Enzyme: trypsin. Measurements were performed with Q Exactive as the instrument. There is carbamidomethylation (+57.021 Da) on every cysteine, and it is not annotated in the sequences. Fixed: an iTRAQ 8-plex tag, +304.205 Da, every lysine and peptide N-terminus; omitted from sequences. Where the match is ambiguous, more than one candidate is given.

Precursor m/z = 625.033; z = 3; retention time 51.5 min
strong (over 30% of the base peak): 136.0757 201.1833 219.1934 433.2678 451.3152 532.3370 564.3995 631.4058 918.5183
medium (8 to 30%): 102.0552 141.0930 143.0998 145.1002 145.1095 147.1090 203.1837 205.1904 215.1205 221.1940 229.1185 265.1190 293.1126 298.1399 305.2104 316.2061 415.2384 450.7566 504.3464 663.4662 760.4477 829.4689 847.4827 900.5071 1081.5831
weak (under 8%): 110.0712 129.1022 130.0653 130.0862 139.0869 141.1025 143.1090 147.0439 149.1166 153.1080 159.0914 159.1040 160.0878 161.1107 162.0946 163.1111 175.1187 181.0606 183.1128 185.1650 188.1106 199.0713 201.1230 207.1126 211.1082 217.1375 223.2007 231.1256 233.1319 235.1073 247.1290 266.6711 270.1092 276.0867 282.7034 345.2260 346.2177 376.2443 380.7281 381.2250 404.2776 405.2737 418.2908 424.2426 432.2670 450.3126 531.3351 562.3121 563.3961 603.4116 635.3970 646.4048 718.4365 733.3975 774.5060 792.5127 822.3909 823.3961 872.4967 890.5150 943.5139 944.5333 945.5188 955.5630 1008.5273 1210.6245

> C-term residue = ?
Lysine [K].

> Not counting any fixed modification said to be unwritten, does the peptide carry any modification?
None to report.

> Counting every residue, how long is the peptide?
The peptide has 11 residues.

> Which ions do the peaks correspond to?
E immonium = 102.06, Y immonium = 136.08, internal VE-CO = 201.12, internal AY-CO = 207.11, internal VE-H2O = 211.11, internal VE = 229.12, internal AY = 235.11, internal YE-CO = 265.12, y2 2+ = 282.70, internal YE = 293.11, cleaved tag = 305.21, a1 = 405.27, b1 = 433.27, y1 = 451.32, a2 = 504.35, b2 = 532.34, y2 = 564.40, a3 = 603.41, b3 = 631.41, y3 = 663.47, b4 = 760.45, y4-H2O = 774.51, y4 = 792.51, b5-H2O = 829.47, b5 = 847.48, a6 = 890.52, b6-H2O = 900.51, b6 = 918.52, y5 = 955.56, b7 = 1081.58, b8 = 1210.62

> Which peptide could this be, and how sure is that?
QVVESAYEVIK
Est. probability: 99%
Other candidates: none

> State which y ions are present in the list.
y1, y2, y3, y4 and y5.

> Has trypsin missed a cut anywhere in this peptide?
Zero missed sites.

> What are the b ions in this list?
b1, b2, b3, b4, b5, b6, b7 and b8.